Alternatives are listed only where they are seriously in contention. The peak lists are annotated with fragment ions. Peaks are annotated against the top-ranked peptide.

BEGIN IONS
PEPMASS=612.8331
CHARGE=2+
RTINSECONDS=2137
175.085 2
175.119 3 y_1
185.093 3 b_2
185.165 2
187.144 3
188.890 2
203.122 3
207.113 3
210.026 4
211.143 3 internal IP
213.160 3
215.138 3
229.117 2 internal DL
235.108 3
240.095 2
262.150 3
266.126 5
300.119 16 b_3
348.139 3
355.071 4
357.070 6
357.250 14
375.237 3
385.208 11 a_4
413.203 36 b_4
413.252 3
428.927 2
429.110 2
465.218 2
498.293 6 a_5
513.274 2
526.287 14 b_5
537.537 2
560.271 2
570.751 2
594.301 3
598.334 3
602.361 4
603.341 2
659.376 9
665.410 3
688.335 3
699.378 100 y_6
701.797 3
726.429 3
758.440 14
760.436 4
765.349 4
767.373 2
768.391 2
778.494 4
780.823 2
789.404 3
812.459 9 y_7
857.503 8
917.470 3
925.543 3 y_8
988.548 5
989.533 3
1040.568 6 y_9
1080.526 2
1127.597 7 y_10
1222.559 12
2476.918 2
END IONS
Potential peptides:
1) PSDLIPELQGR - strong, 90%
Elemental formula: C53H89N15O18 | Theoretical neutral mass: 1223.6510 Da | Mass error: +0.5 ppm | Intensity explained: 53% | Backbone bonds with an ion: 6 of 10 | Residues the ladder does not order: P6-G10

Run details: Tagged SARS-CoV-2 proteins expressed in human cells, affinity purified with interacting host proteins, digested and analysed by LC-MS/MS on a Q Exactive Plus; results processed with MaxQuant. Protease: trypsin. Measured on Q Exactive Plus.